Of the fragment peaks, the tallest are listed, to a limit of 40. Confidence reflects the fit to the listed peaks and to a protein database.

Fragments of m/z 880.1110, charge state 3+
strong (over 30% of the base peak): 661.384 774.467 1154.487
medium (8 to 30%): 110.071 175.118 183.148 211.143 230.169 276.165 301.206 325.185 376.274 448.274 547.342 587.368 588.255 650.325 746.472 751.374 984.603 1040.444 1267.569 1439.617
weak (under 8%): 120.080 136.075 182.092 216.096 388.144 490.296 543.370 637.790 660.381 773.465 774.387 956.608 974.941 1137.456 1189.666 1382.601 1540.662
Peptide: (+229.16)-AFVNLPLNTGDLNC(+57.02)ETC(+57.02)TITR (prob. 99%)
Mods: a TMT 6/10/11-plex tag on the N-terminus, carbamidomethylation on C14 and carbamidomethylation on C17; Elemental formula: C109[13C]4H185N30[15N]O37S2; Matched intensity: 84%; Protein's organism: Felis catus; Measured neutral mass: 2637.311 Da
Peak assignments: imm(F) = 120.080, y1 = 175.118, internal LP-28 = 183.148, internal LP = 211.143, internal NT = 216.096, whole tag = 230.169, y2 = 276.165, b1 = 301.206, internal NLP = 325.185, internal NTGD = 388.144, b2 = 448.274, y4 = 490.296, b3 = 547.342, y5 = 650.325, b4 = 661.384, a5 = 746.472, y6 = 751.374, b5 = 774.467, a7 = 956.608, b7 = 984.603, y8 = 1040.444, y9-17 = 1137.456, y9 = 1154.487, y10 = 1267.569, y11 = 1382.601, y12 = 1439.617, y13 = 1540.662

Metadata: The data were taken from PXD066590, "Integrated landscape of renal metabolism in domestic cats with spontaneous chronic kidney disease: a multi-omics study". Species sampled: Felis catus. Proteolysis: trypsin. The data come from Orbitrap Fusion Lumos.